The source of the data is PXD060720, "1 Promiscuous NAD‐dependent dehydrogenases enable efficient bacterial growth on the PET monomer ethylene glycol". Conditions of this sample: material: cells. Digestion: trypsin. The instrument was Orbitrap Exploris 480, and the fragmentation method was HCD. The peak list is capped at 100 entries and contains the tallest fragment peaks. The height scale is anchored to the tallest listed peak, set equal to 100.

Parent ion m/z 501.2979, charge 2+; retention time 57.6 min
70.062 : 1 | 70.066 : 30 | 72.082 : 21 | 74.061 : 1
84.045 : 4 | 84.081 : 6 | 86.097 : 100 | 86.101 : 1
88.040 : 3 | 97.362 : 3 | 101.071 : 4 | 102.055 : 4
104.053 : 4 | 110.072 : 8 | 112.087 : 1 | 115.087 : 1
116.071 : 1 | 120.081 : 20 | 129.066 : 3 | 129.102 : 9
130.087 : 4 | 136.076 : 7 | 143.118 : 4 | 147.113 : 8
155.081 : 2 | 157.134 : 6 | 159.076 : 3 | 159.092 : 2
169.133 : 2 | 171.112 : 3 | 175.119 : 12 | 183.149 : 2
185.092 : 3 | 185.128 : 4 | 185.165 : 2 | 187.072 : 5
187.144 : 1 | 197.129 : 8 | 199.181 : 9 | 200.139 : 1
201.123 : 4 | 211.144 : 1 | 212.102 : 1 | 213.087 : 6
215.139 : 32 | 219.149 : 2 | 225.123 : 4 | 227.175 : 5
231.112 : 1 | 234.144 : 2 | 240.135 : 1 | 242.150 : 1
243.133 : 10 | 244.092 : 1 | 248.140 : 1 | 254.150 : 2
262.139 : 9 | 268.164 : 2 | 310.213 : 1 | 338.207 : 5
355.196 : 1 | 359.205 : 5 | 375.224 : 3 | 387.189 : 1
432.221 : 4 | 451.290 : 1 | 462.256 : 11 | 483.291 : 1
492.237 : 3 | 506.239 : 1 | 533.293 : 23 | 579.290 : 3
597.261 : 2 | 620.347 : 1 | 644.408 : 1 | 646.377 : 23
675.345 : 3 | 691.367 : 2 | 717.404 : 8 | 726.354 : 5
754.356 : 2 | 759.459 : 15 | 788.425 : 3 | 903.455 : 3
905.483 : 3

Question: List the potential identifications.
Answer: {"EIILASLDK": "near certain, 99%"}

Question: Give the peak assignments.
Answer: {"147.113": "y1 +K", "262.139": "y2 +D", "375.224": "y3 +L", "462.256": "y4 +S", "533.293": "y5 +A", "646.377": "y6 +L", "759.459": "y7 +I", "243.133": "b2 +EI", "129.102": "y1-H2O", "130.087": "y1-NH3", "225.123": "b2-H2O", "338.207": "b3-H2O", "451.290": "b4-H2O", "102.055": "a1", "215.139": "a2", "157.134": "internal-LA-CO", "159.076": "internal-AS", "185.128": "internal-LA", "199.181": "internal-II-CO", "201.123": "internal-SL", "227.175": "internal-II", "387.189": "internal-ASLD", "84.045": "immonium E-H2O", "84.081": "immonium K-NH3", "86.097": "immonium L/I", "88.040": "immonium D"}

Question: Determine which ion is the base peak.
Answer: m/z 86.097: immonium L/I, the immonium ion of leucine or isoleucine.

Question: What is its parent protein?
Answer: Penicillin amidase (Pden_4813, A1BBI0), residues 657 to 665.